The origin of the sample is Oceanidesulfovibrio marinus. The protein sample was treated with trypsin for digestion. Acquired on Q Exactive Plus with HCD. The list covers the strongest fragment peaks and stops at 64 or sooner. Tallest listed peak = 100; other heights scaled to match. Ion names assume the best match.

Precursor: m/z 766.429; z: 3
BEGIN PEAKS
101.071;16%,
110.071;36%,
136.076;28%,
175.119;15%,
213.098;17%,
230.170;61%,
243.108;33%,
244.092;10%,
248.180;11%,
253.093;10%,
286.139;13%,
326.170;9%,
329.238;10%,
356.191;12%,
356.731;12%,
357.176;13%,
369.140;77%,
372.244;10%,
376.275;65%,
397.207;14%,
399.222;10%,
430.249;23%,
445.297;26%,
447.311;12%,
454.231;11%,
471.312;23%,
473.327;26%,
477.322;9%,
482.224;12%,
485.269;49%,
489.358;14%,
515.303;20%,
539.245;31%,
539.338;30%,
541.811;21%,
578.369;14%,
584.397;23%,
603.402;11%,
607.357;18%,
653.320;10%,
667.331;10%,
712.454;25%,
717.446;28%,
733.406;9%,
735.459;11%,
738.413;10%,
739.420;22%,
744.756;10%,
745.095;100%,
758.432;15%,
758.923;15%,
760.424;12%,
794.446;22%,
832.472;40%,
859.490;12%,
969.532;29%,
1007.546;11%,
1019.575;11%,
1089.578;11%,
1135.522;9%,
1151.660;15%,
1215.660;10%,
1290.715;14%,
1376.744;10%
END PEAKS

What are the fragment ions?
376.28 [y1 +K(+229.16)]; 489.36 [y2 +I]; 603.40 [y3 +N]; 717.45 [y4 +N]; 832.47 [y5 +D]; 969.53 [y6 +H]; 485.27 [y6++]; 541.81 [y7++ +I]; 372.24 [b2 +(+229.16)-AA]; 471.31 [b3 +V]; 584.40 [b4 +I]; 712.45 [b5 +Q]; 859.49 [b6 +M(+15.99)]; 1215.66 [b9 +LQD]; 733.41 [b11++ +IH]; 1151.66 [b9-CH4SO]; 745.10 [precursor-CH4SO+++]; 760.42 [precursor-H2O+++]; 357.18 [int. LQD]; 101.07 [immonium Q]; 110.07 [immonium H]; 230.17 [cleaved tag]

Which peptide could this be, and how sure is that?
(+229.16)-AAVIQM(+15.99)LQDIHDNNIK(+229.16)
Match confidence: very strong, 99%
Other contenders: none in contention

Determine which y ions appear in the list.
y1, y2, y3, y4, y5, y6 and y7.

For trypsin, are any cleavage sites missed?
None were missed.